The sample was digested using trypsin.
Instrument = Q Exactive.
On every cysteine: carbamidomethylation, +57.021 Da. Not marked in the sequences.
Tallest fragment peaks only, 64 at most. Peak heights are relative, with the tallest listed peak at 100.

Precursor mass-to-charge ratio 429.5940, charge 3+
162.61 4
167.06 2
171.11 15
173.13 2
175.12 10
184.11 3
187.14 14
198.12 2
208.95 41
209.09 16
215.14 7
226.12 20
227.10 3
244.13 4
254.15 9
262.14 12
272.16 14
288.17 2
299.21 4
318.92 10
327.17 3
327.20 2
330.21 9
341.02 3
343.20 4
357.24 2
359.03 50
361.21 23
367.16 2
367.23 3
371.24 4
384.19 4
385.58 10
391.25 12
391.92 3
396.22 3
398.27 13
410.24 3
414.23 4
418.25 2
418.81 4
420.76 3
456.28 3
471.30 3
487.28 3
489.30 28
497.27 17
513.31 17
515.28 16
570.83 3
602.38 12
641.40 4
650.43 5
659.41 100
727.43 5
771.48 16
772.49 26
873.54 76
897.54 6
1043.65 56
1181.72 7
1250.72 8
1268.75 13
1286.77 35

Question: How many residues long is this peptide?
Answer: It contains 12 residues.

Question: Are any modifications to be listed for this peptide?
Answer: No, there is none to report.

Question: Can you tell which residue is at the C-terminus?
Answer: Lysine [K].

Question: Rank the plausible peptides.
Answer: DKGITIGIKVDK, probability 99%

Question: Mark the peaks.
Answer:
171.11 int. GI
187.14 int. IT-CO
215.14 int. IT
226.12 b2-H2O
227.10 b2-NH3
244.13 b2
262.14 y2
299.21 int. KGI
330.21 y6^2
343.20 b7^2
361.21 y3
391.25 y11^3
396.22 b4-H2O
398.27 int. GIKV
414.23 b4
456.28 int. IKVD
471.30 y4-H2O
489.30 y4
497.27 b5-H2O
515.28 b5
570.83 b11^2
602.38 y5
641.40 y6-H2O
659.41 y6
772.49 y7
873.54 y8
1043.65 y10
1286.77 precursor